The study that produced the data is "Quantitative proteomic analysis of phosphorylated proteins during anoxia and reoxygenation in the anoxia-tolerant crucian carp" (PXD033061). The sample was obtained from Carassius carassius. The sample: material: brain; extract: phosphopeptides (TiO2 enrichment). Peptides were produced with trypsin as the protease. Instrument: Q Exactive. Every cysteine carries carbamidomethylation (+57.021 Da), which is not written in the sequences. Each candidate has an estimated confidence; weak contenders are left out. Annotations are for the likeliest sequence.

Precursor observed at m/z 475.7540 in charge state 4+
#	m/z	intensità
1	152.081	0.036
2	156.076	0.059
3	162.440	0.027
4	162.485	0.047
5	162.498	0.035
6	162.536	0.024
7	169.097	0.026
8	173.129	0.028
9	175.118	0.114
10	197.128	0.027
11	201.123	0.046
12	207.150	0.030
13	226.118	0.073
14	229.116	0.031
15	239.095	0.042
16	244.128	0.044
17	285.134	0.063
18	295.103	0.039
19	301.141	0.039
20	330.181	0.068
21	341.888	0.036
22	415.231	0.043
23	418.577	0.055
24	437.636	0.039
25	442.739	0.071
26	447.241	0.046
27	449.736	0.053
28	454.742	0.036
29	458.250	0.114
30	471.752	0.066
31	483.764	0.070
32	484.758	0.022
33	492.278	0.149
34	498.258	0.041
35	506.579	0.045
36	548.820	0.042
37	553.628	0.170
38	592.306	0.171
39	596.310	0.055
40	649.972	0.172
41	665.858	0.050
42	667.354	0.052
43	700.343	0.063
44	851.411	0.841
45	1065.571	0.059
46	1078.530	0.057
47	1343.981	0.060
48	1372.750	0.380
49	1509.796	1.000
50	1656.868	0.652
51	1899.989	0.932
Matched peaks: y1 (175.118), y9++ (492.278), y10++ (548.820), y11+++ (415.231), y12 (1372.750), y12+++ (458.250), y13 (1509.796), y14 (1656.868), b2 (244.128), y9-NH3++ (483.764), b2-H2O (226.118), parent (1899.989), int FH (285.134)
Best candidate: DKFHEFLASGRPRPSR
ID confidence: strong
Error: +0.3 ppm | Intensity explained: 56% | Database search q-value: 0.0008 | Neutral mass: 1898.987 Da | Residues the ladder does not order: D1-K2, A8-S15